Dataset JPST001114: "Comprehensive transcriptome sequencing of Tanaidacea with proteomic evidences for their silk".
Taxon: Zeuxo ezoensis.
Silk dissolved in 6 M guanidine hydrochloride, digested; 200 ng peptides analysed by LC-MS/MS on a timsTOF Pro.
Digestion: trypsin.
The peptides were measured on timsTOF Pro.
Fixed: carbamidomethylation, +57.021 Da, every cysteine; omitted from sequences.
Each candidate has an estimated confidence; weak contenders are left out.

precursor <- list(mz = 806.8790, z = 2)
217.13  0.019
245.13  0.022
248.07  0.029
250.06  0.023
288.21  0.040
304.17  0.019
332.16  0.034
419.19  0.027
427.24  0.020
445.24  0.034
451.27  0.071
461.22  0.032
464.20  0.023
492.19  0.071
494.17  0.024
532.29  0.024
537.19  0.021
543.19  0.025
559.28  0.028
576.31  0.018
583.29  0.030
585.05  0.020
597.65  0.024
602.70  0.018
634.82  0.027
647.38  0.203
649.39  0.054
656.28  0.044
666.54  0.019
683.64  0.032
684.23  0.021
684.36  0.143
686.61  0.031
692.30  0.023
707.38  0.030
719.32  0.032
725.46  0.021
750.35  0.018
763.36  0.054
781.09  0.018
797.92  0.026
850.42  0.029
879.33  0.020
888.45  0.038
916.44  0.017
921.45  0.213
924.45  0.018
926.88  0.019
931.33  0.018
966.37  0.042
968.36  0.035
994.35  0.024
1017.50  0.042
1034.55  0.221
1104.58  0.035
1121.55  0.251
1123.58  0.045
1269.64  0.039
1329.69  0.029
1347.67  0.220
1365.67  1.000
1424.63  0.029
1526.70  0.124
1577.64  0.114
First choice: SCPFSLNCPVYIR
Reliability: 0.99
Other candidates: none
Molecular formula: C71H109N19O20S2
Calculated mass: 1611.7538 Da
Bonds covered: 9 of 12
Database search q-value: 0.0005
Measured neutral mass: 1611.743 Da
Stretches of unproven order: N7-C8, P9-V10, I12-R13
Fragment ions:
| m/z | ion |
|---|---|
| 248.07 | b2 |
| 288.21 | y2 |
| 445.24 | int(PFSL) |
| 451.27 | y3 |
| 461.22 | y7++ |
| 492.19 | b4 |
| 559.28 | int(PFSLN) |
| 634.82 | y10++ |
| 647.38 | y5 |
| 692.30 | b6 |
| 763.36 | y12++ |
| 921.45 | y7 |
| 966.37 | b8 |
| 1017.50 | y8-NH3 |
| 1034.55 | y8 |
| 1347.67 | y11-H2O |
| 1365.67 | y11 |